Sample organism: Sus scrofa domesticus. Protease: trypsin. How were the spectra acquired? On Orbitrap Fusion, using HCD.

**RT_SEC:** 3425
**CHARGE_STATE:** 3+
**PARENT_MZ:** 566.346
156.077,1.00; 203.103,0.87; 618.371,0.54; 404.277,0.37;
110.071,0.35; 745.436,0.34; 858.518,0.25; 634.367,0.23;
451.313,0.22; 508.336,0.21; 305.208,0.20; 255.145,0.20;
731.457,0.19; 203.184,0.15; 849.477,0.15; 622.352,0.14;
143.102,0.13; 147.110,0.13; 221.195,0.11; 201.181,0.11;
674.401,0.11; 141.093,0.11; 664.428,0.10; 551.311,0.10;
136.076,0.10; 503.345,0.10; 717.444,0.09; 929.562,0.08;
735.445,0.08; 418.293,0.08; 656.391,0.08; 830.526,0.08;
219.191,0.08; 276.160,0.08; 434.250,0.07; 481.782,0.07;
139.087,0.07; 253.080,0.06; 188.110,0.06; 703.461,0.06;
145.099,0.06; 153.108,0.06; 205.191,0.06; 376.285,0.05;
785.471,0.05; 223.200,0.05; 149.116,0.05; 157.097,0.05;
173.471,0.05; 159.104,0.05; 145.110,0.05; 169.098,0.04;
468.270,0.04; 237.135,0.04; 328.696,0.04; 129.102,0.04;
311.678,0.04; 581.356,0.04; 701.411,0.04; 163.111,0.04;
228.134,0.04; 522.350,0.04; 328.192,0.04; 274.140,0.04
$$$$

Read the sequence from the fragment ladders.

With a charge of 3+, the precursor at m/z 566.346 amounts to 1696.016 Da as a neutral molecule.

y ions read from the C-terminal end; the starting point is water plus a proton (19.018):
y1 451.313: +432.295 = K(+304.21)
y2 508.336: +57.023 = G
y? 664.428: +156.092 = a gap (could be R, or G + V, in either order)
From: last y ion; to: whole peptide (MH+); difference: 1032.60 = a stretch of undetermined residues

b ladder, read from the N-terminal end, beginning with a proton (1.007):
b1 404.277: +403.270 = V with the terminal +304.21
b2 551.311: +147.034 = M(+15.99)
b3 622.352: +71.041 = A
b4 735.445: +113.093 = L/I
b5 849.477: +114.032 = N

Given the precursor mass, the b ion at 849.477 and the y ion at 664.428 break bonds that are 184.13 apart: a gap (could be A + L/I, in either order)

The steps fix [+304.2054]-VM[+15.9949]ALN[gap 184.13][gap 156.092]GK[+304.2054], where a mass stands for residues that they leave open. Read L as L or I.

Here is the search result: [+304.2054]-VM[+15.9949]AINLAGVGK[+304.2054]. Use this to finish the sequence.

LA accounts for the 184.13 gap (calc. 184.121).
GV accounts for the 156.092 gap (calc. 156.090).
Calculated mass 1696.017 Da; observed 1696.016 Da.

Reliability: high
Ion assignments: a(1) at 376.285, b(1) at 404.277, y(1) at 451.313, y(2) at 508.336, b(2) at 551.311, b(3) at 622.352, y(4) at 664.428, b(4) at 735.445, b(5) at 849.477